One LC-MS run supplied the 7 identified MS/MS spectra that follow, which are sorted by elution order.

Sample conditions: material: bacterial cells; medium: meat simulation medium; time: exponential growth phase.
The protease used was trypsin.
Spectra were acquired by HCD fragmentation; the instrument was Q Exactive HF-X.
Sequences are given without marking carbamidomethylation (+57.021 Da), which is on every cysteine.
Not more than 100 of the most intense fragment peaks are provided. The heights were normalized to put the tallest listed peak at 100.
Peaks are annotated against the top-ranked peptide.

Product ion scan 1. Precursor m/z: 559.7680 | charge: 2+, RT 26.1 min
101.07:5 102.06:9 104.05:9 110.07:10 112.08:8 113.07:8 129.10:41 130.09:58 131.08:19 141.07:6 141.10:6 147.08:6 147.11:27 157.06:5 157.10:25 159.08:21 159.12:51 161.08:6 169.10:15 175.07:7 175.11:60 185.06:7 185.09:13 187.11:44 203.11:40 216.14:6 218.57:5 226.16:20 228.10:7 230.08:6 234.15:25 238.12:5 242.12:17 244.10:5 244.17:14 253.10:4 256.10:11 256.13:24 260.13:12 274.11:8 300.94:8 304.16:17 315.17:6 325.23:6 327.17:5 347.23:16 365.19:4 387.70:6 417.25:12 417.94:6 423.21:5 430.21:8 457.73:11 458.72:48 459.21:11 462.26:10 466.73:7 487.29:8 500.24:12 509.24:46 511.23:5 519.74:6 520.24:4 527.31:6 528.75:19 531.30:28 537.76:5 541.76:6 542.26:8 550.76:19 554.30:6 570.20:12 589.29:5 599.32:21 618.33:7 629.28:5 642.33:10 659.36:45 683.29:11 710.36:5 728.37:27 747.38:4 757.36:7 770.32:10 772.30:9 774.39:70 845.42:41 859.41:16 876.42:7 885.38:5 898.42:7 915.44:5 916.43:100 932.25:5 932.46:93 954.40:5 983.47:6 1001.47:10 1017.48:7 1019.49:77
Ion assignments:
102.06  immonium E
104.05  immonium M
110.07  immonium H
129.10  y1-H2O
130.09  y1-NH3
147.11  y1
175.11  a2
185.09  b2-H2O
203.11  b2
216.14  y2-H2O
234.15  y2
242.12  b3-H2O
260.13  b3
347.23  y3
430.21  y7++
458.72  y8++
462.26  y4
500.24  y9-H2O++
509.24  y9++
550.76  precursor-H2O++
599.32  y5
710.36  y6-H2O
728.37  y6
772.30  b7
859.41  y7
885.38  b8
898.42  y8-H2O
916.43  y8
954.40  b9-H2O
1017.48  y9
Likeliest peptide: TTGMEHDLSK (confidence 99%)
Chemical formula: C45H75N13O18S
Order taken from the database: none

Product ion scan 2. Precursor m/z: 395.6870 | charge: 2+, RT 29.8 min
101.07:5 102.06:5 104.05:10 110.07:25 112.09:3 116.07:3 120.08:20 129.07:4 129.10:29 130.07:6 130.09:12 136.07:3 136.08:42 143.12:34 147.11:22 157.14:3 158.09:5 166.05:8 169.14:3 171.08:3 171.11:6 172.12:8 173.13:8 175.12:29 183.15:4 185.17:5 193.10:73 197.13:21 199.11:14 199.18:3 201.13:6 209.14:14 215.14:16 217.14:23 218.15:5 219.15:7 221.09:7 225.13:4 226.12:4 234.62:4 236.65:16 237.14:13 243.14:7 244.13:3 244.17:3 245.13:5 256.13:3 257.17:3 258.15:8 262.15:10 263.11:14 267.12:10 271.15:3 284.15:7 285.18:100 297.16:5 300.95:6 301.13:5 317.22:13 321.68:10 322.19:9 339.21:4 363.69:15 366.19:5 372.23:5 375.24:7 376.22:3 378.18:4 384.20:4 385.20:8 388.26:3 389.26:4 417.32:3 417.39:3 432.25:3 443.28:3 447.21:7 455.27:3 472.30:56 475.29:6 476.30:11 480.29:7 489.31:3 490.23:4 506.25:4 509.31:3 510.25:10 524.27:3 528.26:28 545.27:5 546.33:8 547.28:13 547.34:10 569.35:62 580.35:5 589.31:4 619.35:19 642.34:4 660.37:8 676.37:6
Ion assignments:
102.06  y1-CH4SO
104.05  immonium M
110.07  immonium H
120.08  immonium F
166.05  y1
199.11  y2-CH4SO
209.14  a2
237.14  b2
256.13  y3-CH4SO
263.11  y2
363.69  precursor-CH4SO++
366.19  b3-H2O
384.20  b3
490.23  y5-CH4SO
510.25  b5-H2O
528.26  b5
Likeliest peptide: HVFSGPM(ox) (confidence 90%)
Chemical formula: C35H51N9O10S
Order taken from the database: H1-V2, S4-G5

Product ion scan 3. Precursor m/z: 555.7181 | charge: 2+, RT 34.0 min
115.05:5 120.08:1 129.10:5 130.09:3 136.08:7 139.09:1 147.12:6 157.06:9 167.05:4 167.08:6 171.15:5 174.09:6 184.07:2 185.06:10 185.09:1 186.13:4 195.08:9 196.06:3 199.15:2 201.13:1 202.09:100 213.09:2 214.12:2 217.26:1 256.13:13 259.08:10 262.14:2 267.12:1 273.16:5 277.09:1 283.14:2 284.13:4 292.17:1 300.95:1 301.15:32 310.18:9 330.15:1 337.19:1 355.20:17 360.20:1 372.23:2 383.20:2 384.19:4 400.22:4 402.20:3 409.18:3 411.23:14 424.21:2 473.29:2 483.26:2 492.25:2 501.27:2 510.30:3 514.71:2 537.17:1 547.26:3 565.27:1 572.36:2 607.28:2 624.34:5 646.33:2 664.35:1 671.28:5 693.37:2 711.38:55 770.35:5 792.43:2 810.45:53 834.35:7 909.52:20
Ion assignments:
120.08  immonium F
129.10  y1-H2O
130.09  y1-NH3
136.08  immonium Y
147.12  y1
213.09  b2-CH4SO
259.08  b2-H2O
262.14  y2
277.09  b2
409.18  y3
537.17  b4-H2O
607.28  y5-CH4SO
671.28  y5
770.35  y6-CH4SO
834.35  y6
Likeliest peptide: EM(ox)YDFM(ox)DK (confidence 90%)
Chemical formula: C47H67N9O18S2
Order taken from the database: E1-M2, D4-F5

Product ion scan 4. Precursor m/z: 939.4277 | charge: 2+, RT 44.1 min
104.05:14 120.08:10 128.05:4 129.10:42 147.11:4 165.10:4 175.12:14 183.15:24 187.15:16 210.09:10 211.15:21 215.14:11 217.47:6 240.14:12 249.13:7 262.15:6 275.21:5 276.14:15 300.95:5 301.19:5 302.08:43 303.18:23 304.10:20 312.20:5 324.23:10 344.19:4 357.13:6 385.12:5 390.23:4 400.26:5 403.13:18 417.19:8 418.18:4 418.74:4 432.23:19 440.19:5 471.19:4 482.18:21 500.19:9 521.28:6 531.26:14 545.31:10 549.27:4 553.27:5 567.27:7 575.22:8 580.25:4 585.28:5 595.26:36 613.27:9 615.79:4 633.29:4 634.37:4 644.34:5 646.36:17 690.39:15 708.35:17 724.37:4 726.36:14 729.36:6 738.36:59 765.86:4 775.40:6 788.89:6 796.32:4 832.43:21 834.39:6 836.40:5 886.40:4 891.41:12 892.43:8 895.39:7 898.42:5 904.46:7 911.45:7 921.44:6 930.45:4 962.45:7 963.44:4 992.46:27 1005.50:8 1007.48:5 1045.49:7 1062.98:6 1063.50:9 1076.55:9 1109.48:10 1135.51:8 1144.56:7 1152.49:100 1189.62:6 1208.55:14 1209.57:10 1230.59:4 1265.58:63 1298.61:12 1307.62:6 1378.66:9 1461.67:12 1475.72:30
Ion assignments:
104.05  immonium M
129.10  y1-H2O
147.11  y1
275.21  y2
304.10  b3
417.19  b4
521.28  y4
580.25  b5
634.37  y5
1007.48  y8
1298.61  y10
1461.67  y11
Likeliest peptide: GDMIYYQDEEIMDKK (confidence 90%)
Chemical formula: C81H124N18O29S2
Order taken from the database: G1-M3, Y6-Q7, D8-E10, M12-D13
Likely also present: IGDGNLVVM(ox)AGPCSVESR/2 at m/z 938.96, with y1 175.12, y2 262.15, y7 834.39, y8 891.41, y9 962.45, y10 1109.48, y11 1208.55, y12 1307.62

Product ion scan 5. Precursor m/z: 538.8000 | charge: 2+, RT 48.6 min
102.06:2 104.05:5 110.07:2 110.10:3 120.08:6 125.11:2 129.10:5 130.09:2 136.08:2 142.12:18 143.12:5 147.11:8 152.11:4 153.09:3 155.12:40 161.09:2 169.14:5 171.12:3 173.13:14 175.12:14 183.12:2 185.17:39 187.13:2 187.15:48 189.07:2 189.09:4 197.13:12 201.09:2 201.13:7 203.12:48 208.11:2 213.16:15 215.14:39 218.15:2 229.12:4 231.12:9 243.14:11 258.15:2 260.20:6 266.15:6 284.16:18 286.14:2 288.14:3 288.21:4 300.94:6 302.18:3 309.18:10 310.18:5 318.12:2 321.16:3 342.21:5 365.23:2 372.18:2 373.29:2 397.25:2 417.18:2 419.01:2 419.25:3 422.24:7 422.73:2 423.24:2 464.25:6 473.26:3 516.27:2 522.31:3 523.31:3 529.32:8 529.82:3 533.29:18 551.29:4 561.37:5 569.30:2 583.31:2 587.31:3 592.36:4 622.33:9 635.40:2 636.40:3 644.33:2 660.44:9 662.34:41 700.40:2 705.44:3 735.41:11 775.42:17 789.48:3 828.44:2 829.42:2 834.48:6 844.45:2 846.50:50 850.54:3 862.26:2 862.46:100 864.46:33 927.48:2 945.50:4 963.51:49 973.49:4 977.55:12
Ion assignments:
102.06  immonium E
104.05  immonium M
161.09  int(TS-CO)
173.13  int(SI-CO)
175.12  y1
183.12  int(SI-H2O)
187.15  a2
189.09  int(TS)
197.13  b2-H2O
201.13  int(SI)
215.14  b2
243.14  int(IE)
284.16  b3-H2O
288.21  y2
302.18  b3
397.25  b4-H2O
419.25  y3
422.73  y7-H2O++
473.26  y8-H2O++
516.27  y4-NH3
533.29  y4
644.33  y5-H2O
662.34  y5
775.42  y6
844.45  y7-H2O
862.46  y7
945.50  y8-H2O
963.51  y8
Likeliest peptide: ITSIENMIR (confidence 99%)
Chemical formula: C45H81N13O15S
Order taken from the database: none

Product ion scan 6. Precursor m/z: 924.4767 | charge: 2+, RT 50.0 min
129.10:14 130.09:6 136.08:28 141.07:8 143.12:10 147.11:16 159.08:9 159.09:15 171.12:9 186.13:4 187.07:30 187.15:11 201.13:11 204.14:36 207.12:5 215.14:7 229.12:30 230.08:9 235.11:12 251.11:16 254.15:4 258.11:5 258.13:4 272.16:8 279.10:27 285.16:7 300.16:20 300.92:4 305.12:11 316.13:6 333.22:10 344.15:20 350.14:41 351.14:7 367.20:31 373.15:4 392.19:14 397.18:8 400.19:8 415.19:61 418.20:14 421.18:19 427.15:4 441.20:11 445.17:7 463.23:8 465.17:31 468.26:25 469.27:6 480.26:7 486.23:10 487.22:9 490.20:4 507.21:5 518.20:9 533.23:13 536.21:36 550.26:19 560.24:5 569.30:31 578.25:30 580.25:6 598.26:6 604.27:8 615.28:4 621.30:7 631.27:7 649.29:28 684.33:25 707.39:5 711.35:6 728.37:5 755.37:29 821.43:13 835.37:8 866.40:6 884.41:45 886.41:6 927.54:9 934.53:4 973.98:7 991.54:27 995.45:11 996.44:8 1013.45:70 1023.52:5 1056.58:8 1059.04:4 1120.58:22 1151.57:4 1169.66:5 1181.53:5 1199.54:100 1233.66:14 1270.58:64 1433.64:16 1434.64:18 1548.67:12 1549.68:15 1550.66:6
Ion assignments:
129.10  y1-H2O
130.09  y1-NH3
143.12  a2
147.11  y1
171.12  b2
285.16  b3
333.22  y3
400.19  b4
463.23  y4-NH3
480.26  y4
487.22  b5
598.26  b6-NH3
615.28  b6
707.39  y6
711.35  b7-NH3
728.37  b7
821.43  y7
927.54  y9-CH4SO
991.54  y9
1056.58  y10-CH4SO
1120.58  y10
1169.66  y11-CH4SO
1233.66  y11
Likeliest peptide: GLNDSQLEGLNNLM(ox)SVK (confidence 90%)
Chemical formula: C76H130N22O29S
Order taken from the database: G1-L2, G9-L10, N12-L13, S15-V16
Likely also present: ADIDYAWEEADTTYGK/2 at m/z 924.42, with b2 187.07, y2 204.14, b3 300.16, y3 367.20, b4 415.19, y4 468.26, y5 569.30, b5 578.25, b6 649.29, y6 684.33, y7 755.37, b7 835.37, y8 884.41, y9 1013.45, y10 1199.54, y11 1270.58, y12 1433.64, y13 1548.67

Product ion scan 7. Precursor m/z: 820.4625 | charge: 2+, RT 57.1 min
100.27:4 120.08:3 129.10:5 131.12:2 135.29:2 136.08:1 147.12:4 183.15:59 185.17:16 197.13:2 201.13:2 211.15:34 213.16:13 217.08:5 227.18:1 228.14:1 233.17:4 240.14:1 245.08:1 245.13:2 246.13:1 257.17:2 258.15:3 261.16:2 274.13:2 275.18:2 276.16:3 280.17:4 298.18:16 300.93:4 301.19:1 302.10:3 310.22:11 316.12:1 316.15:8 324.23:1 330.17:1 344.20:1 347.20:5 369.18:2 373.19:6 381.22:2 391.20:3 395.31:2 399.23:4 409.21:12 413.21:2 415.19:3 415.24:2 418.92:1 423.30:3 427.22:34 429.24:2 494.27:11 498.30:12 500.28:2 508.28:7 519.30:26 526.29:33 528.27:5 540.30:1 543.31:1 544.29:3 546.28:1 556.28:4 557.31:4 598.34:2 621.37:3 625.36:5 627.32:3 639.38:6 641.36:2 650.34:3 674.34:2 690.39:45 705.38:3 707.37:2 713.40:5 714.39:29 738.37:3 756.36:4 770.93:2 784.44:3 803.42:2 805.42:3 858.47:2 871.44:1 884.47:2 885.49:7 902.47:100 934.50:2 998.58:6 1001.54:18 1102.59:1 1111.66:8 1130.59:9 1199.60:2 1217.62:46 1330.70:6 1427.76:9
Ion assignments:
120.08  immonium F
129.10  y1-H2O
147.12  y1
183.15  int(LP-CO)
185.17  a2
197.13  int(VP)
201.13  int(IS)
211.15  int(LP)
213.16  b2
217.08  int(SE)
258.15  y2-H2O
276.16  y2
280.17  int(PIS-H2O)
298.18  int(PIS)
310.22  b3
316.15  int(SEV)
324.23  int(LPI)
330.17  y3-NH3
344.20  int(PVF)
347.20  y3
395.31  a4
409.21  int(VPDP)
413.21  int(SEVP)
415.24  int(PVFA)
423.30  b4
427.22  int(PISE)
429.24  int(ISEV)
494.27  y4
526.29  int(PISEV)
544.29  int(PVFAE)
556.28  int(PDPVF)
621.37  b6-H2O
627.32  int(PDPVFA)
639.38  b6
690.39  y6
705.38  y13-H2O++
714.39  y13++
770.93  y14++
805.42  y7
884.47  y8-H2O
902.47  y8
1001.54  y9
1130.59  y10
1199.60  y11-H2O
1217.62  y11
1330.70  y12
1427.76  y13
Likeliest peptide: VLPISEVPDPVFAEK (confidence 99%)
Chemical formula: C77H122N16O23
Order taken from the database: P10-V11